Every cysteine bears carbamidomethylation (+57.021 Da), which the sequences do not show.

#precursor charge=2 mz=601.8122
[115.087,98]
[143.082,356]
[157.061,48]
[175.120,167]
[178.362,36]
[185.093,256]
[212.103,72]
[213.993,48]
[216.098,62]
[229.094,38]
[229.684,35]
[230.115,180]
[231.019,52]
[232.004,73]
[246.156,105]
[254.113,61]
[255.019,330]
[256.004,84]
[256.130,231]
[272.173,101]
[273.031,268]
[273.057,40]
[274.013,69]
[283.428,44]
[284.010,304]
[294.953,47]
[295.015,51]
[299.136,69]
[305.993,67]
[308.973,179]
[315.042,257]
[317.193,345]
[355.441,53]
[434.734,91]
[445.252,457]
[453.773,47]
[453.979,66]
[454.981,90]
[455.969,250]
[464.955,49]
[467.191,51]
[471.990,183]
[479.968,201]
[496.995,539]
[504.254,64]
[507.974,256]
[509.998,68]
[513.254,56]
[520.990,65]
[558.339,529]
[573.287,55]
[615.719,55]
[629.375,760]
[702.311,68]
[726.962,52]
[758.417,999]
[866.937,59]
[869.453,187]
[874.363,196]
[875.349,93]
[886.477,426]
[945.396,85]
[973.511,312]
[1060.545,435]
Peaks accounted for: 115.09: a2; 143.08: b2; 175.12: y1; 212.10: b3-H2O; 216.10: internal-SQ; 230.12: b3; 246.16: y2; 299.14: b4-H2O; 317.19: y3; 434.73: y8-H2O²⁺; 445.25: y4; 558.34: y5; 629.38: y6; 758.42: y7; 869.45: y8-NH3; 886.48: y8; 973.51: y9; 1060.55: y10
Candidate sequences:
1. AASSQEALQAAR (99%)
Modifications: none
Chemical formula: C48H83N17O19
Theoretical neutral mass: 1201.6051 Da
Matched intensity: 51%
Bond coverage: 10 of 11
Source protein: Trafficking protein particle complex subunit 11 (TRAPPC11, Q7Z392)
Position in protein: 710-721
Neutral mass: 1201.610 Da

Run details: organism=Homo sapiens. Fragmentation used: HCD.